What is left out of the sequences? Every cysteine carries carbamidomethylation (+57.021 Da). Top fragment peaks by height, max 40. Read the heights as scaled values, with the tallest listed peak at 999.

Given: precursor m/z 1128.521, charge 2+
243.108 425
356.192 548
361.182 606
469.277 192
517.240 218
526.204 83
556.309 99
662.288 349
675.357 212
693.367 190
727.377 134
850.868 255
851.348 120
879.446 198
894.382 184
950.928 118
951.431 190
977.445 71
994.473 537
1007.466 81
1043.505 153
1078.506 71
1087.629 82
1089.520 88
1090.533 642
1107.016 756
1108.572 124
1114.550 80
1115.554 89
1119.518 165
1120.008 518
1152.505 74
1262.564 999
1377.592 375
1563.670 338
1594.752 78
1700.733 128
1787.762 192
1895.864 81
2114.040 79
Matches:
1) [+43.0058]-GAALLSHWDPTLSSDWDGER (99%)
Mods: carbamylation on the N-terminus
Elemental formula: C98H142N28O34
Monoisotopic mass: 2255.0243 Da
Residues whose order the peaks leave open: P10-D15, W16-D17, G18-R20
Ion assignments:
243.108 425 b3
356.192 548 b4
361.182 606 y3
469.277 192 b5
517.240 218 n/a
526.204 83 int. SHWD
556.309 99 b6
662.288 349 y5
675.357 212 b7-H2O
693.367 190 b7
727.377 134 n/a
850.868 255 y14++
851.348 120 n/a
879.446 198 b8
894.382 184 y15++
950.928 118 y16++
951.431 190 y16++ 13C
977.445 71 n/a
994.473 537 b9
1007.466 81 y17++
1043.505 153 n/a
1078.506 71 y19++
1087.629 82 n/a
1089.520 88 n/a
1090.533 642 n/a
1107.016 756 n/a
1108.572 124 n/a
1114.550 80 n/a
1115.554 89 n/a
1119.518 165 p-H2O++
1120.008 518 p-NH3++
1152.505 74 n/a
1262.564 999 y11
1377.592 375 y12
1563.670 338 y13
1594.752 78 b15
1700.733 128 y14
1787.762 192 y15
1895.864 81 b17
2114.040 79 n/a

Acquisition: The sample was prepared from Homo sapiens. The sample: strain: BT-474; material: cultured breast cancer cells; extract: full proteome, hydrophilic strong anion exchange fractionation; fraction: 24. Fragmentation technique: HCD.